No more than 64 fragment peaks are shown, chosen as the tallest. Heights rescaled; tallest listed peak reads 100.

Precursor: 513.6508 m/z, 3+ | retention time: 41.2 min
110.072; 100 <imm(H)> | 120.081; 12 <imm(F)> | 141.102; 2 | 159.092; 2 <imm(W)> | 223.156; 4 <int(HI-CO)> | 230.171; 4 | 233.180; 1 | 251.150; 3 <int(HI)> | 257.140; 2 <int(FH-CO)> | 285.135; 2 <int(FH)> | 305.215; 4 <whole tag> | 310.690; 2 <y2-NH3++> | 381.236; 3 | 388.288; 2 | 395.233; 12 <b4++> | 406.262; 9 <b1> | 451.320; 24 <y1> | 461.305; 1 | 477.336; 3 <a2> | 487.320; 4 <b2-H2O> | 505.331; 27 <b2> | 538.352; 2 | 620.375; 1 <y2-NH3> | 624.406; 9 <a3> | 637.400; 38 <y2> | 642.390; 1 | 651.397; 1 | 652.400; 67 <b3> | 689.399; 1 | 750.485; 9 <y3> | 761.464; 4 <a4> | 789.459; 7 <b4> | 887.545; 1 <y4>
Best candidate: (+304.21)-TVFHIWK(+304.21) (confidence 0.99)
Mass error: +2.6 ppm
Bond coverage: 6 of 6
Measured neutral mass: 1537.931 Da
Specificity: one end was not made by the enzyme
Order not fixed by the main ion series: none

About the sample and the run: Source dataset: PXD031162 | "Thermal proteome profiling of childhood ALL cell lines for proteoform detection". This sample is of Homo sapiens origin. Thermal proteome profiling of 20 childhood B cell precursor acute lymphoblastic leukemia cell lines was used to detect functional proteoform groups from peptide melting curves and to link proteoform thermal stability to drug sensitivity. Each TMTpro 16-plex set combines eight heating temperatures (41–63 °C) of two cell lines and was deeply fractionated by HiRIEF before LC-MS/MS. Recorded for this sample: material: cells; health: childhood B cell precursor acute lymphoblastic leukemia; extract: soluble protein after heat treatment; fraction: 57. Digestion of the proteins employed trypsin. Which instrument and fragmentation? Q Exactive HF and HCD.